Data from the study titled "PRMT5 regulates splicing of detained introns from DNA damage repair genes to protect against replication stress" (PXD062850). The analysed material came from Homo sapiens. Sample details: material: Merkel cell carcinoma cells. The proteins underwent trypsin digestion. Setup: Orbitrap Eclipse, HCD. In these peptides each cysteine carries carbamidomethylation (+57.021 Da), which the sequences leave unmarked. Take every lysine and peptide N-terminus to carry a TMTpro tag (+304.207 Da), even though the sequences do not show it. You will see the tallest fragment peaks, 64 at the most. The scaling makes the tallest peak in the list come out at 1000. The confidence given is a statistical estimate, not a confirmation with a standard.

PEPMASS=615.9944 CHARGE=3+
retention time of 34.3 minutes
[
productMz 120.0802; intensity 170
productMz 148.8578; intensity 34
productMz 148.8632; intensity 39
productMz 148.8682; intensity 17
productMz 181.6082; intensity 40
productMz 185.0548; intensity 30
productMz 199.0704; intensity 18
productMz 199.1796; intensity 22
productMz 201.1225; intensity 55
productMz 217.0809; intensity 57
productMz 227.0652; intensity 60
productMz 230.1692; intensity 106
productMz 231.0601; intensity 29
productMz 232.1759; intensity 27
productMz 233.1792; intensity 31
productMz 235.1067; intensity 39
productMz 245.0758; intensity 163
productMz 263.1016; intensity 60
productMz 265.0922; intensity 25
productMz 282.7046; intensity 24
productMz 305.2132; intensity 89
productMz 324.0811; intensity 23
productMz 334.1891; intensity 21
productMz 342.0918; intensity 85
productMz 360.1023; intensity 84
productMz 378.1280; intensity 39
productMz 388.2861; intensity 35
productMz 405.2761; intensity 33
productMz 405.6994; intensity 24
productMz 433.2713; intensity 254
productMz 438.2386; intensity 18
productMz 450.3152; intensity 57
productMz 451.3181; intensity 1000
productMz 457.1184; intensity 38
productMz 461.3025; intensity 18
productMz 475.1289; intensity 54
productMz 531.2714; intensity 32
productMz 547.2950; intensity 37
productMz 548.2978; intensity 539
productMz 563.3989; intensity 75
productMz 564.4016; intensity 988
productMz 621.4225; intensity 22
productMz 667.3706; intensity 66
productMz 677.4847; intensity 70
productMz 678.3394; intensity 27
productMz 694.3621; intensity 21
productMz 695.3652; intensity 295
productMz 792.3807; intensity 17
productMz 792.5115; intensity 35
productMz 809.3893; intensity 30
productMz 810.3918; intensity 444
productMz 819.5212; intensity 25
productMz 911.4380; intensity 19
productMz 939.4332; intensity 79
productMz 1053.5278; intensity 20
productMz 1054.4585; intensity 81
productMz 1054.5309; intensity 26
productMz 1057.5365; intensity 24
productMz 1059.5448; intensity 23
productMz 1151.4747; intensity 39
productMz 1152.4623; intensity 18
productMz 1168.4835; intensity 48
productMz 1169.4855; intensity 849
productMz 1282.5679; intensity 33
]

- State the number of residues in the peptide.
  A total of 10 residues.

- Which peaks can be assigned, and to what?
  120.0802 immonium F, 217.0809 internal DE-CO, 227.0652 internal DE-H2O, 231.0601 internal DD, 235.1067 internal DF-CO, 245.0758 internal DE, 263.1016 internal DF, 282.7046 y2++, 305.2132 intact tag, 342.0918 internal DED-H2O, 360.1023 internal DED, 378.1280 internal DFD, 405.2761 a1, 433.2713 b1, 451.3181 y1, 475.1289 internal DEDD, 531.2714 b2-NH3, 548.2978 b2, 564.4016 y2, 667.3706 a3, 677.4847 y3, 678.3394 b3-NH3, 695.3652 b3, 792.3807 b4-H2O, 792.5115 y4, 810.3918 b4, 911.4380 a5, 939.4332 b5, 1054.4585 b6, 1151.4747 b7-H2O, 1152.4623 b7-NH3, 1169.4855 b7, 1282.5679 b8

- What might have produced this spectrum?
  QDFDEDDILK
How sure: 99%

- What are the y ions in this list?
  y1, y2, y3 and y4.

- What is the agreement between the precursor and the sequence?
  Using the theoretical m/z of 615.9957, one obtains an error of -2.1 ppm.

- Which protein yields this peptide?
  Eukaryotic translation initiation factor 5B (EIF5B, O60841), residues 51 to 60.

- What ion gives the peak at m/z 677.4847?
  Peak at m/z 677.4847, assigned y3: the last 3 residues (ILK), charge 1+.